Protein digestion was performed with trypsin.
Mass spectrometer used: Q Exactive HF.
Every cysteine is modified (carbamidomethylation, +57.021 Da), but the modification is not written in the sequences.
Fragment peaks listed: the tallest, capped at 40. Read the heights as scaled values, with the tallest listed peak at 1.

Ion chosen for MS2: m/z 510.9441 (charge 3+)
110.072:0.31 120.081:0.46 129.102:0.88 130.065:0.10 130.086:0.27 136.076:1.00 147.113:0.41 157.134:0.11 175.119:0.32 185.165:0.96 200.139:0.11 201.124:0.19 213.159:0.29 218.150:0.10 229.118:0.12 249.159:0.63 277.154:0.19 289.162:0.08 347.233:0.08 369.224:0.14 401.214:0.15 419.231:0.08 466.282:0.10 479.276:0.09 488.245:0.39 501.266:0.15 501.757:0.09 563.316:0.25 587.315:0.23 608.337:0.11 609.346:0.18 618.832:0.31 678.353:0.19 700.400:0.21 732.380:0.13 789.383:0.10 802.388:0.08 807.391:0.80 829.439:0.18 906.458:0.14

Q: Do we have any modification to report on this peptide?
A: No, nothing to report.

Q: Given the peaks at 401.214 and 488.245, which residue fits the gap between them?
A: A residue mass of 87.032, that of serine (S), matches the observed gap of 87.031.

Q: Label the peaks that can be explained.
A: 136.076 [immonium Y], 175.119 [y1], 249.159 [a2], 277.154 [b2], 401.214 [y3], 479.276 [y8^2+], 488.245 [y4], 563.316 [y10^2+], 587.315 [y5], 618.832 [y11-H2O^2+], 700.400 [y6], 829.439 [y7]

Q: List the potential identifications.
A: YLEPAKELVSPER [99%]

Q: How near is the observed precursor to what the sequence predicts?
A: Calculation gives m/z 510.9436, hence an error of +1.0 ppm.

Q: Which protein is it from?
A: DNA replication licensing factor MCM6 (A0A7M7GD68), residues 40 to 52.

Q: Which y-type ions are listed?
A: y1, y3, y4, y5, y6, y7, y8 and y10.